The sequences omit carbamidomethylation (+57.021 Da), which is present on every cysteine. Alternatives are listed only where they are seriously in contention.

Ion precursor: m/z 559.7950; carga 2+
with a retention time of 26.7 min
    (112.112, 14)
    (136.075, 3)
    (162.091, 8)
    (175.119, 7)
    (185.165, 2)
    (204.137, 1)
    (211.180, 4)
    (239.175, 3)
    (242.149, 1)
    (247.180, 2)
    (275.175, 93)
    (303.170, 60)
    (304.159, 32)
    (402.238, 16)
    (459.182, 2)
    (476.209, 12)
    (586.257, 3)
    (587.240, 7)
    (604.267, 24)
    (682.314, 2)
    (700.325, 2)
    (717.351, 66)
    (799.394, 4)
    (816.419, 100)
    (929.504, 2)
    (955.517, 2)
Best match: (+26)-YLVIQGDER
How sure: 85%
Modified residues: an acetaldehyde adduct on the N-terminus; Theoretical neutral mass: 1117.5768 Da; Bonds covered: 7 of 8; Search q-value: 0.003; Source protein: Epidermal growth factor receptor (EGFR, P00533); Residues: 978-986; Residues the ladder does not order: G6-D7
Peak labels: immonium Y at 136.075 | a1 at 162.091 | y1 at 175.119 | internal-IQ at 242.149 | a2 at 275.175 | b2 at 303.170 | y2 at 304.159 | b3 at 402.238 | y4-NH3 at 459.182 | y4 at 476.209 | y5-H2O at 586.257 | y5-NH3 at 587.240 | y5 at 604.267 | y6-NH3 at 700.325 | y6 at 717.351 | y7-NH3 at 799.394 | y7 at 816.419 | y8 at 929.504

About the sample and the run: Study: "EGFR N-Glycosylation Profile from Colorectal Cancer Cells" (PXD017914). This sample is of Homo sapiens origin. Experimental condition: material: EGFR immunoprecipitate from colorectal cancer cells (in-gel digest); extract: EGFR immunoprecipitation, ~170 kDa gel band. Protein cleavage by trypsin. For these measurements the instrument was Orbitrap Fusion and fragmentation was done by HCD.